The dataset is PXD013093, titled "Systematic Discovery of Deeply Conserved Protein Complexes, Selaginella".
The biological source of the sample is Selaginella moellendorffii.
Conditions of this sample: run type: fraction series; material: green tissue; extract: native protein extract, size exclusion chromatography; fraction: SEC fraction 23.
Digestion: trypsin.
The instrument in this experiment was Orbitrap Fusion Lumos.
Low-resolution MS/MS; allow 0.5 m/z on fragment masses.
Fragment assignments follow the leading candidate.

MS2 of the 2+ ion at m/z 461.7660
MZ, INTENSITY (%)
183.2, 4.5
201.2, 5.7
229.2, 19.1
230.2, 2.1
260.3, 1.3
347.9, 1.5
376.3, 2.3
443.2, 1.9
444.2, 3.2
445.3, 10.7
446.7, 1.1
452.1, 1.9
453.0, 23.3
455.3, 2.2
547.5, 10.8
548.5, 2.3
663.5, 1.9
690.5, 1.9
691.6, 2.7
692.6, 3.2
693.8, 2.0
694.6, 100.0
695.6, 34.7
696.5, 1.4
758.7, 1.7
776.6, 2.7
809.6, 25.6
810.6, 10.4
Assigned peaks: 260.3 is y2 +LK, 547.5 is y5 +SSI, 694.6 is y6 +F, 809.6 is y7 +D, 229.2 is b2 +ID, 376.3 is b3 +F, 663.5 is b6 +SSI, 776.6 is b7 +L, 445.3 is b4-H2O, 201.2 is a2, 453.0 is prec-H2O^2, 548.5 is y5 isotope, 695.6 is y6 isotope, 810.6 is y7 isotope
Rank 1: IDFSSILK
How sure: 0.99
Calculated monoisotopic mass: 921.5171 Da; Bonds covered: 5 of 7; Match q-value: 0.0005; Protein: histidinol dehydrogenase (SELMODRAFT_96933, D8RLE5); Location: 23-30; Protein's organism: Selaginella moellendorffii; Neutral mass: 921.517 Da; Stretches of unproven order: S4-I6